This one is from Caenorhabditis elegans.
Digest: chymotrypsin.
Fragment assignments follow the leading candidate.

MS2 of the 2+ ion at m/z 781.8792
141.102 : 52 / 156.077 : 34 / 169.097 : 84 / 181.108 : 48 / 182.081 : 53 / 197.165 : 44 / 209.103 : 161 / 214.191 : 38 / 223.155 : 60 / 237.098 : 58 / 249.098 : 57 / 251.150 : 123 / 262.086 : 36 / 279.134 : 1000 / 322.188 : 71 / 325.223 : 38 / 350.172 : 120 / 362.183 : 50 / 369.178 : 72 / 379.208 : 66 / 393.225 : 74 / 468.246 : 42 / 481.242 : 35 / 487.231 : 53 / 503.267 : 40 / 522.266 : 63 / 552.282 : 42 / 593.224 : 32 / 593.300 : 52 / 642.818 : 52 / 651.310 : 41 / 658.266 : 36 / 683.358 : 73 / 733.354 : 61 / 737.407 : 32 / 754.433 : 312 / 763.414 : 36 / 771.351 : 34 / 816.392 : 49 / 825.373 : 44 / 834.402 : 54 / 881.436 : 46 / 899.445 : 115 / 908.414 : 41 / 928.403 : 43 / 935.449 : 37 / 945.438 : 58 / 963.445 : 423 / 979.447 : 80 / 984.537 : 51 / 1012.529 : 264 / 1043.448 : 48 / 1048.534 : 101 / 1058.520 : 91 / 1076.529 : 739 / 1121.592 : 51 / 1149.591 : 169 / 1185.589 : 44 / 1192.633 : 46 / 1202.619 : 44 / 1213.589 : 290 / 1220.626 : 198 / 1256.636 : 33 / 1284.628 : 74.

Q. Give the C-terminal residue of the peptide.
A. Y (tyrosine).

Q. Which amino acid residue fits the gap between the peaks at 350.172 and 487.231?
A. The gap amounts to 137.059; the matching residue is histidine (H) at residue mass 137.059.

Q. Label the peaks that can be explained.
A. 141.102 int. AP-CO, 169.097 int. AP, 181.108 int. HA-CO, 182.081 y1+, 209.103 int. HA, 214.191 a2+, 223.155 int. IH-CO, 251.150 int. IH, 262.086 int. M[+15.9949]N, 279.134 y2+, 322.188 int. IHA, 325.223 b3-CH4SO+, 350.172 y3+, 481.242 int. TEIH, 487.231 y4+, 503.267 b4+, 642.818 b11++, 733.354 b6+, 816.392 b7-H2O+, 834.402 b7+, 899.445 b8-CH4SO+, 935.449 a8+, 945.438 b8-H2O+, 963.445 b8+, 1012.529 b9-CH4SO+, 1048.534 a9+, 1058.520 b9-H2O+, 1076.529 b9+, 1149.591 b10-CH4SO+, 1185.589 a10+, 1213.589 b10+, 1220.626 b11-CH4SO+, 1256.636 a11+, 1284.628 b11+

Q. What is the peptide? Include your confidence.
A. KIM[+15.9949]NTETEIHAPY
Conf.: 0.99

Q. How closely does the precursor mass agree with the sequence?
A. The calculated m/z comes out at 781.8796, for an error of -0.5 ppm.